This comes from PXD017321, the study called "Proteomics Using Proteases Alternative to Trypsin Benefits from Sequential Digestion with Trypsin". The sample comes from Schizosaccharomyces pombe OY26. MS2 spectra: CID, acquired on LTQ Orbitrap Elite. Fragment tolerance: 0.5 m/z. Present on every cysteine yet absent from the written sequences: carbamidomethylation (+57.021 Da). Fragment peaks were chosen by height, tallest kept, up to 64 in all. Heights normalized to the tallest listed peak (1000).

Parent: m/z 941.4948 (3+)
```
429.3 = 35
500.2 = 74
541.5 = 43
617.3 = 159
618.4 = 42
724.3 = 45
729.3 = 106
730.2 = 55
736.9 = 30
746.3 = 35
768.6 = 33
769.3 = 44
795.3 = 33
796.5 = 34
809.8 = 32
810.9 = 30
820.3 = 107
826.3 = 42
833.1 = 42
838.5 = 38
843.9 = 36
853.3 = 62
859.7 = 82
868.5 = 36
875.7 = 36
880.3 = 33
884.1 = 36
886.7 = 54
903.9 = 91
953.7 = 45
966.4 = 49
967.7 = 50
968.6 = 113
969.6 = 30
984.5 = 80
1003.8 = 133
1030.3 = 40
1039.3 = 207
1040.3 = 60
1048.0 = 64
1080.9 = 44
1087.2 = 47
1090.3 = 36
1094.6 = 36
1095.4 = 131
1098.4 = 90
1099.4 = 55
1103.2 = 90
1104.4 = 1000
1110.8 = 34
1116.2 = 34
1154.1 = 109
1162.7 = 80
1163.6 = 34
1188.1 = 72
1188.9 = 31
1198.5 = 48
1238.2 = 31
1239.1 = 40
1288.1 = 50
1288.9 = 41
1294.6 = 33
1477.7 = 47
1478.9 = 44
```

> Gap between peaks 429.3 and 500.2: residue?
The residue mass of alanine (A) is 71.0, which matches the gap of 70.9.

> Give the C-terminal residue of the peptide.
E = glutamate.

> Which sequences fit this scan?
DAELAKTPSAPAAALKKAAEAAEPATVTE
Confidence: very high
Other contenders: -

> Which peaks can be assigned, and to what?
b4	429.3
b5	500.2
y6	617.3
y6 iso1	618.4
b7	729.3
b7 iso1	730.2
y7	746.3
b19^2	903.9
b10-18	966.4
b10	984.5
b21^2	1003.8
b22^2	1039.3
y23^2	1098.4
b26^2	1238.2
b14	1294.6

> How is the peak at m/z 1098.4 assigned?
What appears at m/z 1098.4 is y23^2, namely the last 23 residues (TPSAPAAALKKAAEAAEPATVTE), charge 2+.

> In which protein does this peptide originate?
Eukaryotic peptide chain release factor GTP-binding subunit (sup35, O74718), residues 188 to 216.

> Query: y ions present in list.
y6, y7 and y23.

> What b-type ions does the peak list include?
b4, b5, b7, b10, b14, b19, b21, b22 and b26.